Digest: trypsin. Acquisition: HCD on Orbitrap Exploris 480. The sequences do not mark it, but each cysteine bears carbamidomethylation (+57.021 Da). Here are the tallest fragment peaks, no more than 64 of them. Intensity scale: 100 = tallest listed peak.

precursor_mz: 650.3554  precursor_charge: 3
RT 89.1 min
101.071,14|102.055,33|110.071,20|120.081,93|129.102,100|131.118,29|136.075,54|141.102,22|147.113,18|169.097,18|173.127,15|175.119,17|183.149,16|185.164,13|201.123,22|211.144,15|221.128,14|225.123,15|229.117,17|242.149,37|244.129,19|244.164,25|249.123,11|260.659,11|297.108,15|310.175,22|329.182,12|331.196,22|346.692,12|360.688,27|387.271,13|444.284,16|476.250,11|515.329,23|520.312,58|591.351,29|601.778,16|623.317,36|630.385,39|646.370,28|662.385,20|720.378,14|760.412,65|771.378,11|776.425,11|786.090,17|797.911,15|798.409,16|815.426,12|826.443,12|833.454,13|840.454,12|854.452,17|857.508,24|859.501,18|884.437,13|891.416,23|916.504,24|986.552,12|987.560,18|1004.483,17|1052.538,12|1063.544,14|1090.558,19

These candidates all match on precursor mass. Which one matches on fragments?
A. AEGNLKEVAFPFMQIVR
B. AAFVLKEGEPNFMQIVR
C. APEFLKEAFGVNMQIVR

The answer is APEFLKEAFGVNMQIVR, option C. Per candidate, the matched b and y ions number 4 for A, 5 for B and 9 for C.

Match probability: 90%
What each peak is:
Imm-Q: 101.07
Imm-E: 102.06
Imm-F: 120.08
a2: 141.10
b2: 169.10
y1: 175.12
internal KEA: 329.18
y3: 387.27
internal KEAF: 476.25
y4: 515.33
y11-H2O++: 623.32
y5: 646.37
y6: 760.41
b7-NH3: 798.41
b7: 815.43
y8: 916.50
b10: 1090.56